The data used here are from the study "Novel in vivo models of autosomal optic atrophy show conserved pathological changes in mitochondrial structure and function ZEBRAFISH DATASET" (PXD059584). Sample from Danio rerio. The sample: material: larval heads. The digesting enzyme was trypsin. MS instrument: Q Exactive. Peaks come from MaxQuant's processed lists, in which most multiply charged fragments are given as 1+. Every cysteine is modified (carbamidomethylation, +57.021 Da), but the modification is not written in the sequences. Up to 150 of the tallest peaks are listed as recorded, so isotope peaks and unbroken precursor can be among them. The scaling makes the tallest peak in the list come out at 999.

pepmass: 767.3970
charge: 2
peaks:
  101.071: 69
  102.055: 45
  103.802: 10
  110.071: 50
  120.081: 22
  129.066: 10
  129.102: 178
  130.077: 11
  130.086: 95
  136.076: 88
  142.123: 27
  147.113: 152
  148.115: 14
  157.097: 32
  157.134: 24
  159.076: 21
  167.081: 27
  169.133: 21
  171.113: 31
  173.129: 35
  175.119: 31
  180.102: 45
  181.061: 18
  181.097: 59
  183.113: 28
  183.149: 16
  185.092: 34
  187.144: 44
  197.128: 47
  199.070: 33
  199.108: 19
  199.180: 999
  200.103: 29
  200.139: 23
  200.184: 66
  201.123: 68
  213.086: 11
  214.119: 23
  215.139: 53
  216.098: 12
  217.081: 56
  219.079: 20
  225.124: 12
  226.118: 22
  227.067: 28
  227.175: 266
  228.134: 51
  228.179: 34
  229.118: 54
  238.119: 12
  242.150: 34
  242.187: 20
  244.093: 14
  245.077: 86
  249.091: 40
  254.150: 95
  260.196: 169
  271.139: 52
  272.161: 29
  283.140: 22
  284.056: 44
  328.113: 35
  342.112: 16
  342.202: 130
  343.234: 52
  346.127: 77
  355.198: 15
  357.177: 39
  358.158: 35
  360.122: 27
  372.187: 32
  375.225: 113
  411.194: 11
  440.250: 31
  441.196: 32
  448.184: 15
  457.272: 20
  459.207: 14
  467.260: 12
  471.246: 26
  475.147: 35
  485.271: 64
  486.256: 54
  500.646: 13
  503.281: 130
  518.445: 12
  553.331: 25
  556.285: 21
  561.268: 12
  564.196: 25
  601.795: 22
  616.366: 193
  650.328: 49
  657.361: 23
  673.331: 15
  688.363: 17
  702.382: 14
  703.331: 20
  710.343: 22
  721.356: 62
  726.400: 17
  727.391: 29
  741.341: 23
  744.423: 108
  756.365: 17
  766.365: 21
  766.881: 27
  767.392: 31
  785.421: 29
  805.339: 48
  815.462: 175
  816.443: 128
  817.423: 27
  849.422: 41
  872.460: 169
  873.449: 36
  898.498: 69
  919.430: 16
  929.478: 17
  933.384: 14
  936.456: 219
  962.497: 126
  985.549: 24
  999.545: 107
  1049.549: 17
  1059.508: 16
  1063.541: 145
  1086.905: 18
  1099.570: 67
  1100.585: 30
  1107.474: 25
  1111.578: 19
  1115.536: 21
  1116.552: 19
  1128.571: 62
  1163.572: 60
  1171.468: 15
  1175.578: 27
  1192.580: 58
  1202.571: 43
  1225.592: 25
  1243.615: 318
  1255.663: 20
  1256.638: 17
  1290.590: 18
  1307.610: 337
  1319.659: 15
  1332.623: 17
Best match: IIDETM[Oxidation]AQLQDLK
Conf.: 0.99
Lower-ranked matches: n/a
Calculated monoisotopic mass: 1532.7756 Da; Mass error: +2.5 ppm; Bonds covered: 11 of 12; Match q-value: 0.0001; Precursor neutral mass: 1532.779 Da
Annotated peaks: 101.071 [Imm-Q]; 102.055 [Imm-E]; 129.102 [y1-H2O]; 130.086 [y1-NH3]; 147.113 [y1]; 148.115 [y1 isotope]; 199.180 [a2]; 200.103 [internal AQ]; 200.184 [a2 isotope]; 201.123 [internal ID-CO]; 216.098 [internal QD-CO]; 217.081 [internal DE-CO]; 219.079 [internal M[Oxidation]A]; 227.067 [internal DE-H2O]; 227.175 [b2]; 228.179 [b2 isotope]; 229.118 [internal ID]; 242.150 [internal QL]; 242.187 [y2-H2O]; 244.093 [internal QD]; 245.077 [internal DE]; 249.091 [internal TM[Oxidation]]; 260.196 [y2]; 342.202 [b3]; 357.177 [internal LQD]; 358.158 [internal IDE]; 375.225 [y3]; 448.184 [internal TM[Oxidation]AQ]; 459.207 [internal IDET]; 471.246 [b4]; 485.271 [y4-H2O]; 486.256 [y4-NH3]; 503.281 [y4]; 616.366 [y5]; 727.391 [y6-NH3]; 744.423 [y6]; 767.392 [parent^2]; 815.462 [y7]; 898.498 [y8-CH4SO]; 962.497 [y8]; 999.545 [y9-CH4SO]; 1063.541 [y9]; 1192.580 [y10]; 1243.615 [y11-CH4SO]; 1290.590 [y11-NH3]; 1307.610 [y11]